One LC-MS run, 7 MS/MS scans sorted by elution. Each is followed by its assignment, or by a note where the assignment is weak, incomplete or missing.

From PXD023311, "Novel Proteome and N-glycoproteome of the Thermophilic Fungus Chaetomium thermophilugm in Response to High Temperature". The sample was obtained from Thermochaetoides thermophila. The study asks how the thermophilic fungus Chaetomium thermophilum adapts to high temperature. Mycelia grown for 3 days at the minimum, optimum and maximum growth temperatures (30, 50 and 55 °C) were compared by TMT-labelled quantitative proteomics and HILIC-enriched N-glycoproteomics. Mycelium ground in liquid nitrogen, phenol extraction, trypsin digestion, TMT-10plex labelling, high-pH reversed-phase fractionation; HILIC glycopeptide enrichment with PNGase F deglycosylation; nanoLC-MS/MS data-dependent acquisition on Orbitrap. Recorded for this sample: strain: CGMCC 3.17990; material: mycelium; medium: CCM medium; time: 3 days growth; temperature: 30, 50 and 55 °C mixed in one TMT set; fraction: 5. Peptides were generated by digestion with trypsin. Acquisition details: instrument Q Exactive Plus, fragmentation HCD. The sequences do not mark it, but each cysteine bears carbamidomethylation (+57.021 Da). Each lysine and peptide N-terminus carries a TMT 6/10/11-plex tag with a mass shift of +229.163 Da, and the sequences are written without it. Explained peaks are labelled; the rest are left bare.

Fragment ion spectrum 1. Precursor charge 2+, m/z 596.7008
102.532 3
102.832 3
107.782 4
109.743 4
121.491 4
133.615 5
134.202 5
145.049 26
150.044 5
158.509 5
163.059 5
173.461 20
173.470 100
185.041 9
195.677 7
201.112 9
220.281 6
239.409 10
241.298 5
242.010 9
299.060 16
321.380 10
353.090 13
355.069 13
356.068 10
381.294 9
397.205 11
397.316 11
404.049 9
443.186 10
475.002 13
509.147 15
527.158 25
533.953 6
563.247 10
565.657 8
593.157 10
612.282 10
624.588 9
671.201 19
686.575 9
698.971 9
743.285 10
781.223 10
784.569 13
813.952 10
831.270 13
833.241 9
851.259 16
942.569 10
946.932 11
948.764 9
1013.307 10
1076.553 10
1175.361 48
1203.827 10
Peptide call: unidentified
Measured neutral mass: 1191.387 Da

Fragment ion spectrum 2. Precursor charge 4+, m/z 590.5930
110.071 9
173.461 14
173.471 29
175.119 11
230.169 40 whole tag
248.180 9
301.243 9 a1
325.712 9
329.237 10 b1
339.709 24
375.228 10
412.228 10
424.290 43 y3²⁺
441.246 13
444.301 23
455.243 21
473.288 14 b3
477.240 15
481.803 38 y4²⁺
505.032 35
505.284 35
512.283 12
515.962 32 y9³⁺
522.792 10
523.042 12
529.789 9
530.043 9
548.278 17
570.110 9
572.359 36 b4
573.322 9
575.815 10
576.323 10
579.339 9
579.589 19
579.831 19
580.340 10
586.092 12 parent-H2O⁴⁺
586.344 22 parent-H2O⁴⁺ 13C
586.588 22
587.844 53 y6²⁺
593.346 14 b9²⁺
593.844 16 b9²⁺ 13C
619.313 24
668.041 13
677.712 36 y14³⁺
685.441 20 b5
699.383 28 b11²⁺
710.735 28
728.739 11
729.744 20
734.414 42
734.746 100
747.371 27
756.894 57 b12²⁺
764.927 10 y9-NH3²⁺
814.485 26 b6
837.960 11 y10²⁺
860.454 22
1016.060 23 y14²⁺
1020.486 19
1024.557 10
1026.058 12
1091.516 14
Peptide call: VSGVIETNRPDDKNK
Probability correct: 99%
PTMs: only the fixed ones | Bond coverage: 8 of 14 | Taxon: Chaetomium thermophilum | Measured neutral mass: 2358.343 Da

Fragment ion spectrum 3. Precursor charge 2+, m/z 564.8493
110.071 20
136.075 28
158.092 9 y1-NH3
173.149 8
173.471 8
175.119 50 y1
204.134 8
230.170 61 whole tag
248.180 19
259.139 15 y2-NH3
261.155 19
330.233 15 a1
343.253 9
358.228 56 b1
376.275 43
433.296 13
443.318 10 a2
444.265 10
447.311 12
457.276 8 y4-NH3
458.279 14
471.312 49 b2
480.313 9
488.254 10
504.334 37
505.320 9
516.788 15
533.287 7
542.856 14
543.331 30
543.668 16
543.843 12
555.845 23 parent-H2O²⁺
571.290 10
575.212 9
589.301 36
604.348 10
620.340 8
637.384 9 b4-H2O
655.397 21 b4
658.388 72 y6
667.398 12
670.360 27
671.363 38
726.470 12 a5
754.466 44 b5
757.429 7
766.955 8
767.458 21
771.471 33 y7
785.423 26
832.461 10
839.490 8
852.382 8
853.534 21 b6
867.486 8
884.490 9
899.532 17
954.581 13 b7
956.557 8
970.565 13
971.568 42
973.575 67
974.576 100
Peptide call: QIPSVVTR
Probability correct: 85%
PTMs: only the fixed ones | Bond coverage: 6 of 7 | Taxon: Chaetomium thermophilum | Measured neutral mass: 1127.684 Da

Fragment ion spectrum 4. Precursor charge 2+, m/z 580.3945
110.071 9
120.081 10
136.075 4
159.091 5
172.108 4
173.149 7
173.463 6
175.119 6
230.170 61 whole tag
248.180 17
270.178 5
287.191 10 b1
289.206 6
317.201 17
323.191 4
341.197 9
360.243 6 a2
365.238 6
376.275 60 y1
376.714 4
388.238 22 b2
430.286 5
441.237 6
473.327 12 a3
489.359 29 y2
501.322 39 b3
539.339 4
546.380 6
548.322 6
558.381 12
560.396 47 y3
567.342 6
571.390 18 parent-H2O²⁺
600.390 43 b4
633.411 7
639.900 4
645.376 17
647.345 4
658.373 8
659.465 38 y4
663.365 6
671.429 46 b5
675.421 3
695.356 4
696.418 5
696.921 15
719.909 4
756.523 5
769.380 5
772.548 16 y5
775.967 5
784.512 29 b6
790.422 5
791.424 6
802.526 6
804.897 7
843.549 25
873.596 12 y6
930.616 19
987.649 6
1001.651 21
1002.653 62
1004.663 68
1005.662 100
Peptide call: GTIVAIK
Probability correct: 95%
PTMs: only the fixed ones | Bond coverage: 6 of 6 | Taxon: Chaetomium thermophilum | Measured neutral mass: 1158.774 Da

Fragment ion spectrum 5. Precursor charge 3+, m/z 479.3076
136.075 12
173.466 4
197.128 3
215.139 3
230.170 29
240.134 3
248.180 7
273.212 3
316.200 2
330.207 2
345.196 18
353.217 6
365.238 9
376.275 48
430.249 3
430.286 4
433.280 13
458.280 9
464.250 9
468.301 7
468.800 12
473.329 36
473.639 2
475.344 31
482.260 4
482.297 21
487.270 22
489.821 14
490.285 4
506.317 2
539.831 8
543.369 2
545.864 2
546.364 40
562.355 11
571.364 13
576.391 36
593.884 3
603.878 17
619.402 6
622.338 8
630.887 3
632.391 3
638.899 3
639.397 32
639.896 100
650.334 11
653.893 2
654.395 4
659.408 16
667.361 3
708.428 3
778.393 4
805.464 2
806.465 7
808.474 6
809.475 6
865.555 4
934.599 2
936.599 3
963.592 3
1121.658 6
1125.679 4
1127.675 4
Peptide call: unassigned
Measured neutral mass: 1434.901 Da

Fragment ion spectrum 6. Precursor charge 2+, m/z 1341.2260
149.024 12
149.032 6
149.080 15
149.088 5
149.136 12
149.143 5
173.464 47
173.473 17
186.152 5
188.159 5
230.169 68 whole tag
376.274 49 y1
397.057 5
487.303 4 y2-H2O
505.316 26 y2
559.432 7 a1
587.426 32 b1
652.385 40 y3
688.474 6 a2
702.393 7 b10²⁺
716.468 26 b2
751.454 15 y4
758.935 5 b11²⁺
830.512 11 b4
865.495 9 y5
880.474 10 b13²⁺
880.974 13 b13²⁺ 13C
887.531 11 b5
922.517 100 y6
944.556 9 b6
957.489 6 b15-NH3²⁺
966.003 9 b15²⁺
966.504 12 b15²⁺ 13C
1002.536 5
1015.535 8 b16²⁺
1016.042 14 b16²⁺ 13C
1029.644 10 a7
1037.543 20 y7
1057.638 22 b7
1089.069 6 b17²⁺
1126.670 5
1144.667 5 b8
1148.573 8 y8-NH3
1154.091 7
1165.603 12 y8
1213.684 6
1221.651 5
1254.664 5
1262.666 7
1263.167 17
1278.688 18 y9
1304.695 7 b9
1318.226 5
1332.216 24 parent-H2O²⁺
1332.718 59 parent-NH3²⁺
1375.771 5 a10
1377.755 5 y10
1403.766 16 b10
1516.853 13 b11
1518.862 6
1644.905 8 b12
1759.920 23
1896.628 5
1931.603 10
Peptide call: KEGGGGISCVLQDGNVFEK
Probability correct: 99%
PTMs: only the fixed ones | Bond coverage: 17 of 18 | Taxon: Chaetomium thermophilum | Measured neutral mass: 2680.437 Da

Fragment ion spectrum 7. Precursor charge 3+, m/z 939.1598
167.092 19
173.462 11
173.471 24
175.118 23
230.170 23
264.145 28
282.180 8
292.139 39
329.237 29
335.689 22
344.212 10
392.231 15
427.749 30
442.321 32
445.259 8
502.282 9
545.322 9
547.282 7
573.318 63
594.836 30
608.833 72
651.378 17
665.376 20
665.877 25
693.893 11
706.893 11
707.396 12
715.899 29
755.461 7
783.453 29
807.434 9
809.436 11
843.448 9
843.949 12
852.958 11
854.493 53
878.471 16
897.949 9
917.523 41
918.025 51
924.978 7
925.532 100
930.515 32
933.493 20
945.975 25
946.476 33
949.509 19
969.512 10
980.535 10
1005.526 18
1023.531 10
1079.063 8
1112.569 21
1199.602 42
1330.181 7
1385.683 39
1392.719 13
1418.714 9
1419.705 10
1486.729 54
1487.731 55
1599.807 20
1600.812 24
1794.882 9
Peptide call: unidentified
Measured neutral mass: 2814.458 Da